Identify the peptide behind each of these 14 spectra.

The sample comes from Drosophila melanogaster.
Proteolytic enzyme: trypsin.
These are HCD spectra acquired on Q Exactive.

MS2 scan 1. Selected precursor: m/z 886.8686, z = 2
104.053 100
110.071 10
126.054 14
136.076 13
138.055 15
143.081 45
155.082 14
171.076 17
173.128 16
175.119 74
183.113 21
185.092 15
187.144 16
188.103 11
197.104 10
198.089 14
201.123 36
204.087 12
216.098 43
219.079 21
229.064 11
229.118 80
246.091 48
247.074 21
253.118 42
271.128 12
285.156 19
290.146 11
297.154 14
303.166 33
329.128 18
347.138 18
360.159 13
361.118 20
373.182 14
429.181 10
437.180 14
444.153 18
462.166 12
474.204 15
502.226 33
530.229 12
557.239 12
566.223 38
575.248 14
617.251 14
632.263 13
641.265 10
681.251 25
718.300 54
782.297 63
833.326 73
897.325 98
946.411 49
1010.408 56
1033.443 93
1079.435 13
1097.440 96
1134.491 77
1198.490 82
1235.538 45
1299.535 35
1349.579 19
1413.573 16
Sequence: LDMNTTSLDTDEM(ox)DR
Confidence: 99%
Runners-up: n/a
Mods: oxidation on M13; Intensity explained: 80%; Observed mass: 1771.723 Da
Assigned peaks:
104.053: imm. M
897.325: y7
1097.440: y9
1033.443: y9-CH4SO
1198.490: y10
229.118: b2
1134.491: y10-CH4SO
175.119: y1
833.326: y7-CH4SO
782.297: y6
1010.408: y8
718.300: y6-CH4SO
946.411: y8-CH4SO
246.091: MN internal
1235.538: y11-CH4SO
216.098: NT internal
566.223: y4
201.123: a2
1299.535: y11
502.226: y4-CH4SO
681.251: y5
219.079: DM-CO internal
247.074: DM internal
361.118: DMN internal
1349.579: y12-CH4SO
347.138: MNT internal
329.128: MNT-H2O internal
1413.573: y12
474.204: b4
437.180: y3
617.251: y5-CH4SO
373.182: y3-CH4SO
198.089: NT-H2O internal
575.248: b5
360.159: b3
1079.435: y9-H2O
557.239: b5-H2O
462.166: DMNT internal
290.146: y2
188.103: NT-CO internal
641.265: y11-H2O^2

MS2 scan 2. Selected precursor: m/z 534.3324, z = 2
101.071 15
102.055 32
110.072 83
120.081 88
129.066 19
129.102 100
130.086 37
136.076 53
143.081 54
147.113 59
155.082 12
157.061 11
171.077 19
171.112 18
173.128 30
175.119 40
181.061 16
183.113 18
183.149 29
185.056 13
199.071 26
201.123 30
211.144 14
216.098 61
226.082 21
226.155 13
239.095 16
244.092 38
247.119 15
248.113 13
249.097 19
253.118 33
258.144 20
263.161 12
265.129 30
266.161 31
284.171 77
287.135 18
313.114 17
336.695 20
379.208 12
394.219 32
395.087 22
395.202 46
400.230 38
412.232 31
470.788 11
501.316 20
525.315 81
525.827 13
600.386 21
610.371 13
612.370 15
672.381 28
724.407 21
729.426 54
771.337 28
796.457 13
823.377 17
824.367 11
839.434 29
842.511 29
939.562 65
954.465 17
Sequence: KPIEVIVGGR
Confidence: 90%
Runners-up: n/a
Mods: none; Intensity explained: 14%; Observed mass: 1066.650 Da
Assigned peaks:
939.562: y9
729.426: y7
175.119: y1
102.055: imm. E
842.511: y8
600.386: y6
501.316: y5
226.155: b2

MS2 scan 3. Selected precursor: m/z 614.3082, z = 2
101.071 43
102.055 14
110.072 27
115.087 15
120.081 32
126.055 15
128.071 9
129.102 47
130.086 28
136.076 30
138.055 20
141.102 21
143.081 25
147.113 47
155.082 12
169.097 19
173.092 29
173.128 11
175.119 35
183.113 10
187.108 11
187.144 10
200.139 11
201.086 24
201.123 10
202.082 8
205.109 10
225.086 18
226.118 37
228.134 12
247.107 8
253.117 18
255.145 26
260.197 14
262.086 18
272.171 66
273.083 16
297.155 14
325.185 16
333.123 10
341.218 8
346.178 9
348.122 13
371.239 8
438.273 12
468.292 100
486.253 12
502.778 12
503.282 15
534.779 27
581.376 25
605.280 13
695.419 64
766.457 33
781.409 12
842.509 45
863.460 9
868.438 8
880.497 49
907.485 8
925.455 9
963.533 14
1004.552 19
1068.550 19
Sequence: AEM(ox)NANLPVPR
Confidence: 90%
Runners-up: n/a
Mods: oxidation on M3; Intensity explained: 38%; Observed mass: 1226.602 Da
Assigned peaks:
468.292: y4
272.171: y2
695.419: y6
880.497: y8
175.119: y1
766.457: y7
173.092: a2
255.145: y2-NH3
581.376: y5
201.086: b2
325.185: NLP internal
102.055: imm. E
963.533: y9-CH4SO
348.122: b3
333.123: M(ox)NA internal
371.239: y3

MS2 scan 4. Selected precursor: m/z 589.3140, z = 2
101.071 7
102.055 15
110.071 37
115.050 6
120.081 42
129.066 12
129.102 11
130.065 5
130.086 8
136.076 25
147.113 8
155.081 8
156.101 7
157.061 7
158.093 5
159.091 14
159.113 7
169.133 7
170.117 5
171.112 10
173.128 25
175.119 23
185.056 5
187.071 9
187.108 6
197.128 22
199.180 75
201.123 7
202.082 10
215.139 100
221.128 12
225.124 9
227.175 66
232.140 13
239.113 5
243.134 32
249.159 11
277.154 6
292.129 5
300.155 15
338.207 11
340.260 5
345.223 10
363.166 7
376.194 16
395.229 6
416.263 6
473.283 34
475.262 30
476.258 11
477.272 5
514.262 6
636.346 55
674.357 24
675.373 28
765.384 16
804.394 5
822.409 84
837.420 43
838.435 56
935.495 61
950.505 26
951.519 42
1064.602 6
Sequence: EILGEYGAIGR
Confidence: 99%
Runners-up: n/a
Mods: none; Intensity explained: 41%; Observed mass: 1176.613 Da
Assigned peaks:
215.139: a2
822.409: y8
935.495: y9
636.346: y6
473.283: y5
243.134: b2
136.076: imm. Y
175.119: y1
765.384: y7
300.155: LGE internal
102.055: a1
232.140: y2
338.207: b3-H2O
345.223: y3
225.124: b2-H2O
395.229: b4-H2O
416.263: y4
158.093: y1-NH3
804.394: y8-H2O
292.129: YGA internal

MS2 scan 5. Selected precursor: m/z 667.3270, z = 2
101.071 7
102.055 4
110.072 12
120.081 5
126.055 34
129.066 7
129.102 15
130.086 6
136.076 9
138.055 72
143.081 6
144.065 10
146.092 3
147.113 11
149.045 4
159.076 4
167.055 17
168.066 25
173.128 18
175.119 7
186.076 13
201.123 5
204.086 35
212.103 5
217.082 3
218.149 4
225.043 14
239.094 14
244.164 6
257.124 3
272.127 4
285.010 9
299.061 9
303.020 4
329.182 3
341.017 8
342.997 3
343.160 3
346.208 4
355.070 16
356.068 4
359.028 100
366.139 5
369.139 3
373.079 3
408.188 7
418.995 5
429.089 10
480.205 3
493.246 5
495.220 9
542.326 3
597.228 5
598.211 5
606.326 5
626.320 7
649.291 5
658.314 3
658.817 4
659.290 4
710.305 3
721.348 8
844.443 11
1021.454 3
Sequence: QQENDLLM(ox)QAK
Confidence: 90%
Runners-up: n/a
Mods: oxidation on M8; Intensity explained: 15%; Observed mass: 1332.639 Da
Assigned peaks:
129.102: y1-H2O
147.113: y1
101.071: a1
130.086: y1-NH3
201.123: y2-NH3
598.211: b5-NH3
493.246: y4
606.326: y5
597.228: b5-H2O
102.055: imm. E
218.149: y2
658.817: parent-H2O^2+i
346.208: y3
542.326: y5-CH4SO
658.314: parent-H2O^2
329.182: y3-NH3
257.124: b2
710.305: b6-H2O
369.139: b3-NH3

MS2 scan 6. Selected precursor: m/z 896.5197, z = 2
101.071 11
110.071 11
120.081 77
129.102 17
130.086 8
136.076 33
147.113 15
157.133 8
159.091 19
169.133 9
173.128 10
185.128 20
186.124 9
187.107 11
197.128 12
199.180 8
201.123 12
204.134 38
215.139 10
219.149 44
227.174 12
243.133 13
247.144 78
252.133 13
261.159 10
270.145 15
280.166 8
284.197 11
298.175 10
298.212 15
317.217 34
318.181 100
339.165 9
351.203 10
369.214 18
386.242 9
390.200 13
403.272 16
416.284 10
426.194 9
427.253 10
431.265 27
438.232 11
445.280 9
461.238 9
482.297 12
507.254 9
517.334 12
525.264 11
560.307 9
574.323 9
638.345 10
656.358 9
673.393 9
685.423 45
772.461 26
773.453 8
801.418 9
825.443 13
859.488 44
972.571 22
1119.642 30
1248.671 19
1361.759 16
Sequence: FVALLEFLSSPATVIGK
Confidence: 99%
Runners-up: n/a
Mods: none; Intensity explained: 78%; Observed mass: 1791.025 Da
Assigned peaks:
318.181: b3
247.144: b2
120.081: imm. F
685.423: y7
219.149: a2
859.488: y9
204.134: y2
317.217: y3
1119.642: y11
431.265: b4
772.461: y8
972.571: y10
185.128: AL internal
1248.671: y12
369.214: PATV internal
129.102: y1-H2O
403.272: a4
1361.759: y13
298.212: ALL internal
147.113: y1
270.145: PAT internal
243.133: LE internal
390.200: LEF internal
252.133: PAT-H2O internal
201.123: LS internal
227.174: LL internal
517.334: y5
482.297: PATVI internal
284.197: VAL internal
187.107: y2-NH3
173.128: LS-CO internal
261.159: FL internal
416.284: y4
427.253: ALLE internal
215.139: LE-CO internal
186.124: y2-H2O
673.393: b6
773.453: y15^2
199.180: LL-CO internal
130.086: y1-NH3
157.133: AL-CO internal

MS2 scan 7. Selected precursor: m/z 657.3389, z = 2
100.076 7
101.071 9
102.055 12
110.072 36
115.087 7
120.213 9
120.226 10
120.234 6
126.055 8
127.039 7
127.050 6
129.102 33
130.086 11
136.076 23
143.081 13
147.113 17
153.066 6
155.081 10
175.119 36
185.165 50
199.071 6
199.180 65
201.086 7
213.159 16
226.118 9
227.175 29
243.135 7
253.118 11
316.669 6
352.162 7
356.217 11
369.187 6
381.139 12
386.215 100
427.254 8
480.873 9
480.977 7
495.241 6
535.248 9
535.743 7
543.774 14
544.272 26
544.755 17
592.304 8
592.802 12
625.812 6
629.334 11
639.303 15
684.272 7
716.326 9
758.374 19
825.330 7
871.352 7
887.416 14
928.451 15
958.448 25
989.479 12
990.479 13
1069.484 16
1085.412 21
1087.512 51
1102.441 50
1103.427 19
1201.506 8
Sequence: LIEAEEKDPNR
Confidence: 99%
Runners-up: n/a
Mods: none; Intensity explained: 41%; Observed mass: 1312.663 Da
Assigned peaks:
386.215: y3
199.180: a2
1087.512: y9
175.119: y1
227.175: b2
958.448: y8
758.374: y6
1069.484: y9-H2O
928.451: b8
887.416: y7
102.055: imm. E
629.334: y5
356.217: b3
535.248: y9-H2O^2
427.254: b4
535.743: y9-NH3^2
369.187: y3-NH3

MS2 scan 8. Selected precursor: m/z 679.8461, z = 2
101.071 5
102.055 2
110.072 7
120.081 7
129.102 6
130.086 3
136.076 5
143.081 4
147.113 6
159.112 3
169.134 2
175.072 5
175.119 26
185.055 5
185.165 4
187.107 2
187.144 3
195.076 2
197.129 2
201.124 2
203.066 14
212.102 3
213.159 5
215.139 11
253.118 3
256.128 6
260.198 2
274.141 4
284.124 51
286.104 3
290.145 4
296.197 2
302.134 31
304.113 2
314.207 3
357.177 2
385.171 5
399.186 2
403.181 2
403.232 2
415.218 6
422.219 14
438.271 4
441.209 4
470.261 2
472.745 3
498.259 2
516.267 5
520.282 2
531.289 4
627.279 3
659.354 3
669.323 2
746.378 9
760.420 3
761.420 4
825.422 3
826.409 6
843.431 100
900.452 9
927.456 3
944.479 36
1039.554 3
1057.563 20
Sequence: DSVLTPSQQIDR
Confidence: 99%
Runners-up: n/a
Mods: none; Intensity explained: 80%; Observed mass: 1357.678 Da
Assigned peaks:
843.431: y7
284.124: b3-H2O
944.479: y8
302.134: b3
175.119: y1
1057.563: y9
203.066: b2
422.219: y7^2
215.139: LT internal
746.378: y6
415.218: b4
826.409: y7-NH3
101.071: imm. Q
516.267: b5
185.055: b2-H2O
175.072: a2
213.159: VL internal
441.209: PSQQ internal
274.141: a3
531.289: y4
290.145: y2
185.165: VL-CO internal
659.354: y5
187.144: LT-CO internal
1039.554: y9-H2O
314.207: VLT internal
472.745: y8^2
159.112: SV-CO internal
825.422: y7-H2O
927.456: y8-NH3
498.259: b5-H2O
520.282: y9-H2O^2
669.323: PSQQID internal
296.197: VLT-H2O internal
357.177: QID internal
197.129: LT-H2O internal
187.107: SV internal
403.232: y3

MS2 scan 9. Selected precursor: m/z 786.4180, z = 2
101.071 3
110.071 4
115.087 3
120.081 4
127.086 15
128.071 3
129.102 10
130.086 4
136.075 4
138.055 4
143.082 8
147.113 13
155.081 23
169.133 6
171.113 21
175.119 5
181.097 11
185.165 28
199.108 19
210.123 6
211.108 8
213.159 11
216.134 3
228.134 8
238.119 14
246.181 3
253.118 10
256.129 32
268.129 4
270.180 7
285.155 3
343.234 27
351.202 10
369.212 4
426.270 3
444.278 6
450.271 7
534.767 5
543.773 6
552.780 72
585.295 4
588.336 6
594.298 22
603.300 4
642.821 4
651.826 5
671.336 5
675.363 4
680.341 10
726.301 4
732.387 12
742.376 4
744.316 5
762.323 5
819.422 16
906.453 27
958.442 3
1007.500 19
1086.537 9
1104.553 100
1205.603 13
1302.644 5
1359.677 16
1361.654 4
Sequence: VLGPTPTSSGSGSTPVK
Confidence: 99%
Runners-up: n/a
Mods: none; Intensity explained: 83%; Observed mass: 1570.821 Da
Assigned peaks:
1104.553: y12
552.780: y12^2
256.129: GPT internal
185.165: a2
906.453: y10
343.234: y3
155.081: GP internal
594.298: y13-H2O^2
171.113: LG internal
199.108: PT internal
1007.500: y11
1359.677: y15
819.422: y9
127.086: GP-CO internal
238.119: GPT-H2O internal
1205.603: y13
147.113: y1
732.387: y8
181.097: PT-H2O internal
213.159: b2
129.102: y1-H2O
680.341: y15^2
1086.537: y12-H2O
450.271: b5-H2O
270.180: b3
588.336: y6
543.773: y12-H2O^2
444.278: y4
671.336: y15-H2O^2
651.826: y14^2
1302.644: y14
675.363: y7
369.212: LGPT internal
642.821: y14-H2O^2
130.086: y1-NH3
603.300: y13^2
426.270: y4-H2O
246.181: y2

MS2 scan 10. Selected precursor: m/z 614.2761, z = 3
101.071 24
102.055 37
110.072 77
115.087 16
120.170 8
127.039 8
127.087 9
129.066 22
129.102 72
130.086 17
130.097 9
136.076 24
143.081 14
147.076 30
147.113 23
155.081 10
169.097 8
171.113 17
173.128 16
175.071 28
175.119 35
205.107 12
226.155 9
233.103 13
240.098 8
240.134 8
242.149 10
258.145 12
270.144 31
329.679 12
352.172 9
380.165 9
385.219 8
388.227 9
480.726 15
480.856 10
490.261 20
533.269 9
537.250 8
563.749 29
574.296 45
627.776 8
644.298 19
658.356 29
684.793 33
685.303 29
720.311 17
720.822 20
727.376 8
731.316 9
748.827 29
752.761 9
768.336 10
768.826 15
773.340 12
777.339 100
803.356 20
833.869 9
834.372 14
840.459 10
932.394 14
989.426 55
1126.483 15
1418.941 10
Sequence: SSLGGAGGGAHGENDGENVR
Confidence: 99%
Runners-up: n/a
Mods: none; Intensity explained: 59%; Observed mass: 1839.806 Da
Assigned peaks:
777.339: y17^2
110.072: imm. H
989.426: y9
574.296: y5
102.055: imm. E
175.119: y1
684.793: y14^2
270.144: b3-H2O
147.076: a2
563.749: y10^2
748.827: y16^2
175.071: b2
101.071: GA-CO internal
129.066: GA internal
803.356: y7
644.298: b9
720.311: y15^2
171.113: LG internal
768.826: y17-NH3^2
1126.483: y10
932.394: y8
834.372: b11-H2O
258.145: SLG internal
768.336: y17-H2O^2
833.869: b19^2
388.227: y3
240.134: SLG-H2O internal
627.776: y12^2

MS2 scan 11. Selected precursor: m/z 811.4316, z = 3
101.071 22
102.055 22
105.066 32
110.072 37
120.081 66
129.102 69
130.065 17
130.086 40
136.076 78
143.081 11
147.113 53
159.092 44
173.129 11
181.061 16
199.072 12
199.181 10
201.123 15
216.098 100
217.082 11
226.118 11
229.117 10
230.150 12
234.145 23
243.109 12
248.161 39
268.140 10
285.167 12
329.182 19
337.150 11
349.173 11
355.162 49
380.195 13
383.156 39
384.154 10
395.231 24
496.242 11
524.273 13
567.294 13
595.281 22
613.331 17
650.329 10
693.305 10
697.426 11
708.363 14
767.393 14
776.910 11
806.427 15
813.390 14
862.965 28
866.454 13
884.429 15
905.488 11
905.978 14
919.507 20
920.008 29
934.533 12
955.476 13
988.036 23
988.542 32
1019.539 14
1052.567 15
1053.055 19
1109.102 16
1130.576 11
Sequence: SQLEHILLRPDSYIGSVEFTK
Confidence: 99%
Runners-up: n/a
Mods: none; Intensity explained: 65%; Observed mass: 2431.273 Da
Assigned peaks:
216.098: b2
136.076: imm. Y
129.102: y1-H2O
120.081: imm. F
147.113: y1
130.086: y1-NH3
248.161: y2
110.072: imm. H
988.542: y17^2+i
920.008: y16^2+i
862.965: y15^2
395.231: y3
988.036: y17^2
102.055: imm. E
595.281: b5
101.071: imm. Q
919.507: y16^2
329.182: b3
1109.102: y19^2
1052.567: y18^2
201.123: VE-CO internal
806.427: y14^2
767.393: y7
1019.539: b18^2
708.363: b6
380.195: LEH internal
524.273: y4
230.150: y2-H2O
199.072: b2-NH3
934.533: b8
1130.576: y10
905.488: b16^2
776.910: b13^2
229.117: VE internal

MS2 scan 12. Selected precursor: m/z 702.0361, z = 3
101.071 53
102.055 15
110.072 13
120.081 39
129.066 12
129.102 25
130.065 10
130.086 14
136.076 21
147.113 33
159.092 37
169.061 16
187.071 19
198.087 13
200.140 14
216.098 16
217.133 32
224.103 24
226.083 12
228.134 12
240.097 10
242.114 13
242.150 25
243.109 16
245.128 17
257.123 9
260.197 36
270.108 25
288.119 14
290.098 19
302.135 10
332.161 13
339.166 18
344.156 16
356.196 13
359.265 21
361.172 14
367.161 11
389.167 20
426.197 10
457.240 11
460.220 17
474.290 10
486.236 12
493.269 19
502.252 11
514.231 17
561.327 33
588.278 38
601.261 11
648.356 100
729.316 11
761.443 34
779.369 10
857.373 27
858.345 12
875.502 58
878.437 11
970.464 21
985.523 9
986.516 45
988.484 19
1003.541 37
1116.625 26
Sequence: EGTPFSQQLLQNLSSDVLK
Confidence: 99%
Runners-up: n/a
Mods: none; Intensity explained: 75%; Observed mass: 2103.086 Da
Assigned peaks:
648.356: y6
101.071: imm. Q
986.516: y9-NH3
120.081: imm. F
588.278: PFSQQ internal
1003.541: y9
260.197: y2
761.443: y7
561.327: y5
147.113: y1
217.133: PF-CO internal
857.373: b8-H2O
1116.625: y10
129.102: y1-H2O
270.108: b3-H2O
242.150: QL internal
970.464: b9-H2O
359.265: y3
389.167: SSDV internal
493.269: y9-H2O^2
187.071: b2
290.098: SSD internal
245.128: PF internal
514.231: b5-H2O
460.220: PFSQ internal
169.061: b2-H2O
344.156: SQQ internal
216.098: SQ internal
243.109: QN internal
102.055: a1
288.119: b3
130.086: y1-NH3
200.140: NL-CO internal
332.161: PFS internal
198.087: SQ-H2O internal
228.134: NL internal
367.161: b4-H2O
457.240: SQQL internal
601.261: b6-H2O
729.316: b7-H2O
302.135: SDV internal
474.290: y4
257.123: QQ internal
985.523: y9-H2O

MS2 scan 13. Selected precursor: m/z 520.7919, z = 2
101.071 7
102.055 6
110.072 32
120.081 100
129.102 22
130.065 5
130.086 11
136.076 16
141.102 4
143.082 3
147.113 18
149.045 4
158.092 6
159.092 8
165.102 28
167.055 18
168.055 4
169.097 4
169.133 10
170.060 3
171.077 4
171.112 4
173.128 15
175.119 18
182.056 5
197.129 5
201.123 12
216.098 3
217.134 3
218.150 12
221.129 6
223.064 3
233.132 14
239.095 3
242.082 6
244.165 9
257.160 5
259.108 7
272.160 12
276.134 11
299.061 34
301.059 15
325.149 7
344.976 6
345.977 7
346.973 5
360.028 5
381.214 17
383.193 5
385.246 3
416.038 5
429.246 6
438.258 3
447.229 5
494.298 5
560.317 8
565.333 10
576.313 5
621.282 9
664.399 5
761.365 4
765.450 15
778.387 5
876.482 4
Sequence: FQTVAIYAK
Confidence: 99%
Runners-up: n/a
Mods: none; Intensity explained: 43%; Observed mass: 1039.569 Da
Assigned peaks:
120.081: imm. F
129.102: y1-H2O
147.113: y1
381.214: y3
136.076: imm. Y
765.450: y7
218.150: y2
272.160: TVA internal
201.123: y2-NH3
130.086: y1-NH3
276.134: b2
565.333: y5
259.108: b2-NH3
101.071: imm. Q
494.298: y4
664.399: y6
876.482: y8-NH3
385.246: TVAI internal

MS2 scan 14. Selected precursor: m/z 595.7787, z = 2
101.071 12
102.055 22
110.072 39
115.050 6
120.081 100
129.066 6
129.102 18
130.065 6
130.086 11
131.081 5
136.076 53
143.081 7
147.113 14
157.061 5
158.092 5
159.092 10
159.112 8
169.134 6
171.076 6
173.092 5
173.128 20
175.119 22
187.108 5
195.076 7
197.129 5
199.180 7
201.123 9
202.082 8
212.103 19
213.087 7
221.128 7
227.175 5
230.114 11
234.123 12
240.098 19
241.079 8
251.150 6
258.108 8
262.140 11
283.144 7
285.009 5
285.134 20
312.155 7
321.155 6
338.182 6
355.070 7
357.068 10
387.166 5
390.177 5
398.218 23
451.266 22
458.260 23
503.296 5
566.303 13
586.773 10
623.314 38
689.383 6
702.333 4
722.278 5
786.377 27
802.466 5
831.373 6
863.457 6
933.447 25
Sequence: QEFYGDLYR
Confidence: 99%
Runners-up: n/a
Mods: none; Intensity explained: 48%; Observed mass: 1189.543 Da
Assigned peaks:
120.081: imm. F
136.076: imm. Y
623.314: y5
786.377: y6
933.447: y7
175.119: y1
102.055: imm. E
451.266: y3
240.098: b2-H2O
101.071: a1
230.114: a2
586.773: parent-H2O^2
258.108: b2
241.079: b2-NH3
321.155: y2-NH3
338.182: y2
387.166: b3-H2O
158.092: y1-NH3
722.278: b6-H2O